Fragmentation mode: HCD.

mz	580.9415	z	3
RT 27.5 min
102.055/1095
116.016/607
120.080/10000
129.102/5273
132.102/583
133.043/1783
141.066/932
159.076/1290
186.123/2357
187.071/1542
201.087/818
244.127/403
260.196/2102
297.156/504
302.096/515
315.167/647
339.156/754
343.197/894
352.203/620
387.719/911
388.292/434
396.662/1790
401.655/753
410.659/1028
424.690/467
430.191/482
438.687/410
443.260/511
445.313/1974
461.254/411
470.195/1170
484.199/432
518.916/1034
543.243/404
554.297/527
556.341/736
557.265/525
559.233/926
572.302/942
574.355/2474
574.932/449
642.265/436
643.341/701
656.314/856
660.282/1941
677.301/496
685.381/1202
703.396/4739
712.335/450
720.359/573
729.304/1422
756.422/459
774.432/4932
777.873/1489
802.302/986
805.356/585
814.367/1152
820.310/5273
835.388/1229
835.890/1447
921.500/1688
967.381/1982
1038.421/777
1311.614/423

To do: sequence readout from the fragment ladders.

Precursor: m/z 580.9415; charge: 3+; neutral mass: 1739.803 Da.

The y ions, taken from the C-terminus, build up from water plus a proton (19.018):
y1 132.102: +113.084 = L/I
y2 260.196: +128.094 = K
y3 388.292: +128.096 = K
y4 445.313: +57.021 = G
y5 574.355: +129.042 = E
y6 703.396: +129.041 = E
y7 774.432: +71.036 = A
y8 921.500: +147.068 = F
y? 1311.614: +390.114 = a gap, not read here
Gap from the last y ion to MH+: 429.20 = a gap, not read here

b series, read from the N-terminus, beginning at a proton (1.007):
b? 187.071: +186.064 = a gap consistent with W, or A + D, or E + G
b? 302.096: +115.025 = D
b? 430.191: +128.095 = K
b? 559.233: +129.042 = E
b? 660.282: +101.049 = T
b? 820.310: +160.028 = C(+57.02)
b? 967.381: +147.071 = F
b? 1038.421: +71.040 = A

So far the sequence reads [186.064]DKETC(cam)FAEEGKKL, with masses in place of the unread parts. L stands for leucine or isoleucine, which have the same mass.

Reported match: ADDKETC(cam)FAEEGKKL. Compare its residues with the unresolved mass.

Gap 186.064 -> AD (186.064)
The peptide's calculated mass is 1739.804 Da.

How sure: confident, 99%
Matched peaks: [(120.080, "imm. F"), (820.310, "b7"), (774.432, "y7"), (703.396, "y6"), (574.355, "y5"), (186.123, "internal-GK"), (260.196, "y2"), (967.381, "b8"), (445.313, "y4"), (660.282, "b6"), (133.043, "imm. C(cam)"), (921.500, "y8"), (187.071, "b2"), (777.873, "y13²⁺"), (835.890, "y14²⁺ isotope"), (159.076, "a2"), (835.388, "y14²⁺"), (685.381, "y6-H2O"), (102.055, "imm. E"), (518.916, "y13³⁺"), (410.659, "b7²⁺"), (802.302, "b7-H2O"), (559.233, "b5"), (387.719, "y7²⁺"), (343.197, "y6-H2O²⁺"), (656.314, "y11²⁺"), (201.087, "internal-AE"), (1038.421, "b9"), (401.655, "b7-H2O²⁺"), (556.341, "y5-H2O"), (315.167, "internal-EGK"), (352.203, "y6²⁺"), (805.356, "b14²⁺"), (132.102, "y1"), (720.359, "y12²⁺"), (557.265, "y14³⁺"), (302.096, "b3"), (443.260, "internal-EGKK"), (297.156, "internal-EGK-H2O"), (430.191, "b4"), (756.422, "y7-H2O"), (574.932, "precursor-H2O³⁺"), (642.265, "b6-H2O"), (388.292, "y3"), (484.199, "b8²⁺"), (1311.614, "y11"), (461.254, "y8²⁺"), (244.127, "internal-DK")]